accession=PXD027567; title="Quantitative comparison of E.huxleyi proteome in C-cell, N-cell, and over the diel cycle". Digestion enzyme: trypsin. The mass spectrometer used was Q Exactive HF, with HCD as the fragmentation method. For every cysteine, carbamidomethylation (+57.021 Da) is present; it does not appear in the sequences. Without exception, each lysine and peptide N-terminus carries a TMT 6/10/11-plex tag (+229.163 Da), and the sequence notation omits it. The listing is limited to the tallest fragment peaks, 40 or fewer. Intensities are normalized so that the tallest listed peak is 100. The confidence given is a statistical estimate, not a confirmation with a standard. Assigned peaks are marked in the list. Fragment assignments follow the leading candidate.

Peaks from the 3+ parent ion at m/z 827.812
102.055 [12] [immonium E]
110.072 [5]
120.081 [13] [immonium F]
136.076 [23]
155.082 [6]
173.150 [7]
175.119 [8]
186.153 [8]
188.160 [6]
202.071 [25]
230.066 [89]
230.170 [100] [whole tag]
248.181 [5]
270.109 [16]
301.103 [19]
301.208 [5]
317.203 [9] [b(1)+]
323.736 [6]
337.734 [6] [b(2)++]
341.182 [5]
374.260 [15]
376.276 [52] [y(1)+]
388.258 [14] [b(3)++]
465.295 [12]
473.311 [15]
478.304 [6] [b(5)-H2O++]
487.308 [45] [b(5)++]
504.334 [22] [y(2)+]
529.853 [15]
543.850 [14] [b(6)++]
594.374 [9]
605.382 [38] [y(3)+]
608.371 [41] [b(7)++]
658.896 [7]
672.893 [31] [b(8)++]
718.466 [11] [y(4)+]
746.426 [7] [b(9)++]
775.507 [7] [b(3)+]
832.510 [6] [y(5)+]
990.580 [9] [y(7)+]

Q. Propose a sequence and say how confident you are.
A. SKTPTLEEFGTNLTQK (prob. 99%)

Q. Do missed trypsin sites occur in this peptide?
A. Yes, 1: after K2.